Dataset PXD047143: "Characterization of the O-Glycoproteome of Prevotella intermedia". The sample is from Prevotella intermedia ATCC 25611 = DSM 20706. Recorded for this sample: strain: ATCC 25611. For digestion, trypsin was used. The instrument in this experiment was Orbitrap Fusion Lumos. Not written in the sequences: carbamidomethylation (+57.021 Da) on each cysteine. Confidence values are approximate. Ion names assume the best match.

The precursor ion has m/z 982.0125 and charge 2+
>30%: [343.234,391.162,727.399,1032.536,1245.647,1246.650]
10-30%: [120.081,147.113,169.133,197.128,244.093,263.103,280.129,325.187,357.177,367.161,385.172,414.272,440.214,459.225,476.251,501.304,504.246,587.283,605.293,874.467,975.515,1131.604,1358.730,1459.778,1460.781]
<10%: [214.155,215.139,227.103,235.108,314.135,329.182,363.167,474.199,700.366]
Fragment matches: imm(F) at 120.081, y1 at 147.113, PV-CO internal at 169.133, PV internal at 197.128, IT internal at 215.139, PE internal at 227.103, a2 at 235.108, DQ internal at 244.093, b2 at 263.103, PES internal at 314.135, TIN internal at 329.182, y3 at 343.234, DQI internal at 357.177, a3 at 363.167, PESA internal at 385.172, b3 at 391.162, y4 at 414.272, a4 at 476.251, y5 at 501.304, b4 at 504.246, b5-H2O at 587.283, b5 at 605.293, b6-H2O at 700.366, y7 at 727.399, y8 at 874.467, y9 at 975.515, y10 at 1032.536, y11 at 1131.604, y12 at 1245.647, y12 iso1 at 1246.650, y13 at 1358.730, y14 at 1459.778, y14 iso1 at 1460.781
Peptide call: FDQITINVGTFPESAPVK (confident)
Chemical formula: C90H139N21O28
Calculated monoisotopic mass: 1962.0098 Da
Error: +0.3 ppm
Intensity explained: 91%
Measured neutral mass: 1962.010 Da
Residues the ladder does not order: F1-D2, P12-E13, P16-V17